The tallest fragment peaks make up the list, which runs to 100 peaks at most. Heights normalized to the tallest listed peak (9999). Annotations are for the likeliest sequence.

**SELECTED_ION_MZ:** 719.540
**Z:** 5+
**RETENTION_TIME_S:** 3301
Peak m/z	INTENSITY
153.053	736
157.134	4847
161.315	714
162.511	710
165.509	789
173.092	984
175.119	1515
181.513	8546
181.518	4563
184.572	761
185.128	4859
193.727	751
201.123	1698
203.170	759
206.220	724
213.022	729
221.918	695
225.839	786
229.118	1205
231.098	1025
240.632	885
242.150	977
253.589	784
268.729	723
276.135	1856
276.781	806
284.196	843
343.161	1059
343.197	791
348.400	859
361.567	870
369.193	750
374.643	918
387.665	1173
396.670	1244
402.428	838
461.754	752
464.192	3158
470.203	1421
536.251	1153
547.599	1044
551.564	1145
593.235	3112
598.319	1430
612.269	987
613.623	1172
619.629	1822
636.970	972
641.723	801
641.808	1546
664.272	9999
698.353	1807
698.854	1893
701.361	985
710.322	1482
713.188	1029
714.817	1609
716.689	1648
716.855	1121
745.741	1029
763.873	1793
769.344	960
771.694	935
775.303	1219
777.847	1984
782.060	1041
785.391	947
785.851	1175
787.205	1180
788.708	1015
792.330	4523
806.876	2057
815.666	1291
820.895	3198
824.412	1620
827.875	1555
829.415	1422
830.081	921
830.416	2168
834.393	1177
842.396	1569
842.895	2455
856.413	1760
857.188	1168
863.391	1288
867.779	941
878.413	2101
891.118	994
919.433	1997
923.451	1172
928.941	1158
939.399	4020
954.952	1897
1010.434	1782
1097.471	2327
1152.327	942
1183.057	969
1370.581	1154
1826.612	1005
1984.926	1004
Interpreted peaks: [(175.12, "y1 +R"), (464.19, "y3 +C(+57.02)E"), (593.24, "y4 +E"), (664.27, "y5 +A"), (792.33, "y6 +Q"), (396.67, "y6++"), (939.40, "y7 +F"), (470.20, "y7++"), (1010.43, "y8 +A"), (1097.47, "y9 +S"), (777.85, "y13++"), (834.39, "y14++ +L"), (185.13, "b2 +AI"), (284.20, "b3 +V"), (598.32, "b6 +DQA"), (806.88, "b15++"), (842.40, "b16++ +A"), (775.30, "y6-NH3"), (387.67, "y6-H2O++"), (919.43, "b18-H2O++"), (954.95, "b19-H2O++"), (157.13, "a2"), (343.16, "int VDQ"), (343.20, "int LQT"), (842.90, "b16++ 13C")]
Possible identities:
1. AIVDQAVEAGREDEEAATALQTEVSAFQAEC(+57.02)ER [0.90]
Mods: carbamidomethylation on C31
Monoisotopic mass: 3592.6587 Da
Explained intensity: 39%
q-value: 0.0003

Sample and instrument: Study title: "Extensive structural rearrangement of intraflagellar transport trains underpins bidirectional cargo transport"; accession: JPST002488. This sample is of Chlamydomonas reinhardtii origin. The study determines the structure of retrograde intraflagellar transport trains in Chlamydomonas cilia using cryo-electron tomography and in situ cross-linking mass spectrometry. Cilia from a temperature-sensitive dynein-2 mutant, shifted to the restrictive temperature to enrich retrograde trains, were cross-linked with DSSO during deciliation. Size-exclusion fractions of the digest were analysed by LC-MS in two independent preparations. Sample details: strain: CC-4422 (dhc1b-3, mt+); genotype: dhc1b-3 temperature-sensitive dynein-2 heavy chain mutant; material: cilia; treatment: 34 °C for 10 hours, in situ DSSO cross-linking; medium: Tris-acetate-phosphate (TAP); extract: DSSO cross-linked peptides, size exclusion chromatography fraction; fraction: SEC B2. Peptides were generated by digestion with trypsin. Note that the instrument was Orbitrap Eclipse.